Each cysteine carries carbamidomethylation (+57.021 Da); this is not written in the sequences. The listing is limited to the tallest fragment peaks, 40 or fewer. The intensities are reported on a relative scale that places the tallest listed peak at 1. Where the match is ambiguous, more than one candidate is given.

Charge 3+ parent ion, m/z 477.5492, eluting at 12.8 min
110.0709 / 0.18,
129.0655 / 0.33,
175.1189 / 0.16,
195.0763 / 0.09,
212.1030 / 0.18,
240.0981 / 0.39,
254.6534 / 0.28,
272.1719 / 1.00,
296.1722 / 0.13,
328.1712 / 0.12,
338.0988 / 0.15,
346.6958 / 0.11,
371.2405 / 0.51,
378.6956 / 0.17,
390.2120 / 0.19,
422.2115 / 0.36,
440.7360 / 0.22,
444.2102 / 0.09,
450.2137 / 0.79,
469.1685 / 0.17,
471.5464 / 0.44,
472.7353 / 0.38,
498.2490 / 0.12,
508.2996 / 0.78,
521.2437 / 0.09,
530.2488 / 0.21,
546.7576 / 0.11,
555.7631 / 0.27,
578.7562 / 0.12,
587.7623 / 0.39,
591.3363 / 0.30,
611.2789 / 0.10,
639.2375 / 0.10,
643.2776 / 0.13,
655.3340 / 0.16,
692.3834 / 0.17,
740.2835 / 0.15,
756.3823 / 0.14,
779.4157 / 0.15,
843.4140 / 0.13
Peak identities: y1 +R 175.1189; y2 +P 272.1719; y3 +V 371.2405; y4 +H 508.2996; y4^2+ 254.6534; y5 +M(+15.99) 655.3340; y5^2+ 328.1712; y6 +T 756.3823; y6^2+ 378.6956; y7 +S 843.4140; y7^2+ 422.2115; y8^2+ +T 472.7353; y9^2+ +D 530.2488; y10^2+ +D 587.7623; y5-64 591.3363; y5-64^2+ 296.1722; y6-64 692.3834; y6-64^2+ 346.6958; y7-64 779.4157; y7-64^2+ 390.2120; y8-64^2+ 440.7360; y9-64^2+ 498.2490; y9-18^2+ 521.2437; y10-64^2+ 555.7631; y10-18^2+ 578.7562; y11-17^2+ 643.2776; b2-17 240.0981; b4-18 469.1685; prec-18^3+ 471.5464; immonium H 110.0709
Rank 1: QQDDTSTM(+15.99)HVPR
Estimated confidence: confident, 99%
Modified residues: oxidation on M8
Chemical formula: C56H91N19O23S
Theoretical neutral mass: 1429.6256 Da
Precursor mass error: +0.1 ppm
Source protein: Uncharacterized protein (KIW84_076220, A0A9D4VXI3)
Protein positions: 34-45
Organism: Pisum sativum

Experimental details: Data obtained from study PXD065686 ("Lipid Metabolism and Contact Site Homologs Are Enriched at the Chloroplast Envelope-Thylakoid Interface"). The sample was taken from Lathyrus oleraceus. Sample details: material: chloroplast membrane fraction; extract: sucrose gradient membrane fraction, in-gel tryptic digest. The sample was digested using trypsin. Instrument used: Orbitrap Eclipse.